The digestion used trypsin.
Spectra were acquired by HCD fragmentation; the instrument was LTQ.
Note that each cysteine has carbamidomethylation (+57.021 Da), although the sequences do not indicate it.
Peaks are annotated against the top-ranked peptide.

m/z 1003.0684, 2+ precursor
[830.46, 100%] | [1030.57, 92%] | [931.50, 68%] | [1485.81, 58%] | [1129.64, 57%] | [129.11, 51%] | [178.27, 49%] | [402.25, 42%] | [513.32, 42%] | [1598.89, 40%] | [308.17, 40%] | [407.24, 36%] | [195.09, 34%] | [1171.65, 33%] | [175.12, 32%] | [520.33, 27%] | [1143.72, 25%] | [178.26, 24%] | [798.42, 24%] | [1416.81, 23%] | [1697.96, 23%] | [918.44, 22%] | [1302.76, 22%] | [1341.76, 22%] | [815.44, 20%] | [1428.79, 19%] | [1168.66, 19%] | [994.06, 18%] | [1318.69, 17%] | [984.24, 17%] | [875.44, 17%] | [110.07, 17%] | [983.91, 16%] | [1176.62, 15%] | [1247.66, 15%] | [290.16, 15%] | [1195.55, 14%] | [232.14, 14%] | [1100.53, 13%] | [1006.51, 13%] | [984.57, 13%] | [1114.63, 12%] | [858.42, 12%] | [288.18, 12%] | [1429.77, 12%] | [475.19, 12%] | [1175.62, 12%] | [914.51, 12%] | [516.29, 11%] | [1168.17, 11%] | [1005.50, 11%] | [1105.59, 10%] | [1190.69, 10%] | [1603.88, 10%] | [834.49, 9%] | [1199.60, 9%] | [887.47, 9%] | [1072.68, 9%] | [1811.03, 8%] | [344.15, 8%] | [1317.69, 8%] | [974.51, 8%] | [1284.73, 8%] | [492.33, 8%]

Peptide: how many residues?
It has 21 residues.

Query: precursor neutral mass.
First m/z − 1.00728, then × 2: 2004.122 Da.

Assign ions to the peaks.
175.12 [y1 +R] | 402.25 [y4 +GAV] | 815.44 [y8] | 914.51 [y9 +V] | 1114.63 [y11 +SL] | 1171.65 [y12 +G] | 1284.73 [y13 +L] | 1341.76 [y14 +G] | 1428.79 [y15 +S] | 1485.81 [y16 +G] | 1598.89 [y17 +L] | 1697.96 [y18 +V] | 195.09 [b2 +HG] | 308.17 [b3 +I] | 407.24 [b4 +V] | 520.33 [b5 +L] | 834.49 [b9] | 1190.69 [b13] | 1603.88 [b17] | 290.16 [b3-18] | 492.33 [a5] | 994.06 [prec-18^2+] | 110.07 [imm(H)]

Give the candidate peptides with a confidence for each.
HGIVLGSGLGSLVGQLDGAVR (99%)

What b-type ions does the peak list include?
b2, b3, b4, b5, b9, b13 and b17.

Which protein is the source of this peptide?
Purine nucleoside phosphorylase (deoD, Q2KDS0), residues 19 to 39.

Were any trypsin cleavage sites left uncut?
The peptide contains none.

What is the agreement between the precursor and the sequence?
The m/z calculates to 1003.0631, so the error is +5.3 ppm.